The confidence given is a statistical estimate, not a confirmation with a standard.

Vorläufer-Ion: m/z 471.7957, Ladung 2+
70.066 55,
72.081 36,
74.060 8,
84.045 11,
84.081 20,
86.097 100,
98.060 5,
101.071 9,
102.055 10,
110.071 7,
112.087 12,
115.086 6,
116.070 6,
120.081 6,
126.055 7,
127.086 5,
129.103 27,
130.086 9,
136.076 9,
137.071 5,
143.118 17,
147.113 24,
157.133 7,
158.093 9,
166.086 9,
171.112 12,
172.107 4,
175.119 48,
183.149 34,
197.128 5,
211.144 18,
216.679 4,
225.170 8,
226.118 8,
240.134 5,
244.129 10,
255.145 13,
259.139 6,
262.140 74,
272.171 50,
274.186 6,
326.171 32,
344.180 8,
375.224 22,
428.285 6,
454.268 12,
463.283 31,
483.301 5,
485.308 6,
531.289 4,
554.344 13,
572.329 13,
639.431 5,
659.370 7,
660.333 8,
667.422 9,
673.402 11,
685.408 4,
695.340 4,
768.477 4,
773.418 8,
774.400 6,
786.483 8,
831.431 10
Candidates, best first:
- RLNVALTR [fairly high]
Modifications: none
Molecular formula: C40H75N15O11
Calculated mass: 941.5770 Da
Matched intensity: 32%
Bonds covered: 6 of 7
Precursor neutral mass: 941.577 Da
Stretches of unproven order: N3-V4
Peaks accounted for:
70.066 55 n/a,
72.081 36 imm V,
74.060 8 imm T,
84.045 11 n/a,
84.081 20 n/a,
86.097 100 imm L/I,
98.060 5 n/a,
101.071 9 n/a,
102.055 10 n/a,
110.071 7 n/a,
112.087 12 imm R-NH3,
115.086 6 n/a,
116.070 6 n/a,
120.081 6 n/a,
126.055 7 n/a,
127.086 5 n/a,
129.103 27 n/a,
130.086 9 n/a,
136.076 9 n/a,
137.071 5 n/a,
143.118 17 n/a,
147.113 24 n/a,
157.133 7 n/a,
158.093 9 y1-NH3+,
166.086 9 n/a,
171.112 12 n/a,
172.107 4 n/a,
175.119 48 y1+,
183.149 34 n/a,
197.128 5 n/a,
211.144 18 n/a,
216.679 4 n/a,
225.170 8 n/a,
226.118 8 n/a,
240.134 5 n/a,
244.129 10 n/a,
255.145 13 n/a,
259.139 6 y2-NH3+,
262.140 74 n/a,
272.171 50 n/a,
274.186 6 n/a,
326.171 32 n/a,
344.180 8 n/a,
375.224 22 n/a,
428.285 6 n/a,
454.268 12 n/a,
463.283 31 prec-NH3++,
483.301 5 b4+,
485.308 6 n/a,
531.289 4 n/a,
554.344 13 b5+,
572.329 13 n/a,
639.431 5 a6+,
659.370 7 n/a,
660.333 8 n/a,
667.422 9 b6+,
673.402 11 y6+,
685.408 4 n/a,
695.340 4 n/a,
768.477 4 b7+,
773.418 8 n/a,
774.400 6 n/a,
786.483 8 y7+,
831.431 10 n/a

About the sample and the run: Species of origin: Homo sapiens. The proteins had been digested by trypsin. Instrument: Q Exactive HF, HCD.